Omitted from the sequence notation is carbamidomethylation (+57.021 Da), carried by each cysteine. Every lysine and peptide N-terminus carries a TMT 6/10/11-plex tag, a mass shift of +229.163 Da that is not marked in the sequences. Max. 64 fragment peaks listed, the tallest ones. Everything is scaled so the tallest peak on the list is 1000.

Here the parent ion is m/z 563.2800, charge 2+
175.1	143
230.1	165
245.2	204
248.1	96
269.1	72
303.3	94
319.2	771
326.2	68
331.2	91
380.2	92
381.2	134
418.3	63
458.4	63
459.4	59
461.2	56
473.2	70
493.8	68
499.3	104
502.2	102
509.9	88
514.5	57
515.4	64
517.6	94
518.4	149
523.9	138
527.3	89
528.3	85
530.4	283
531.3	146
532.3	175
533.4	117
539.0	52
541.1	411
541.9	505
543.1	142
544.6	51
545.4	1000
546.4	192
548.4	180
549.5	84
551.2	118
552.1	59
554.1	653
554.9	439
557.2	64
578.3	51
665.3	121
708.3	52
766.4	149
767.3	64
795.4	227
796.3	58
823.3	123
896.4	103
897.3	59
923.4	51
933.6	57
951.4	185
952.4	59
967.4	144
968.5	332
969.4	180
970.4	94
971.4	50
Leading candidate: TSCSTGQR
P(correct): 0.99
Mods: only the fixed ones | Molecular formula: C40[13C]4H77N14[15N]O17S | Monoisotopic mass: 1124.5447 Da | Error: +0.7 ppm | Matched intensity: 25% | Cleavages seen: 7 of 7 | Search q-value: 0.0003 | Precursor neutral mass: 1124.545 Da
Assigned peaks:
175.1 → y1
303.3 → y2 or a1
331.2 → b1
418.3 → b2
461.2 → y4
548.4 → y5
549.5 → y5+i
554.1 → p-H2O(2+)
578.3 → b3
665.3 → b4
708.3 → y6
766.4 → b5
767.3 → b5+i
795.4 → y7
796.3 → y7+i
823.3 → b6
923.4 → a7
951.4 → b7
952.4 → b7+i

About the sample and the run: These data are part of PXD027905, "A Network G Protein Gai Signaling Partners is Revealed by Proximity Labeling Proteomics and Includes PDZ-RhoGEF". This one is from Homo sapiens. Proteins were digested with trypsin. Fragmentation by CID; spectra measured on Orbitrap Fusion. Expect fragment mass errors of up to 0.5 m/z.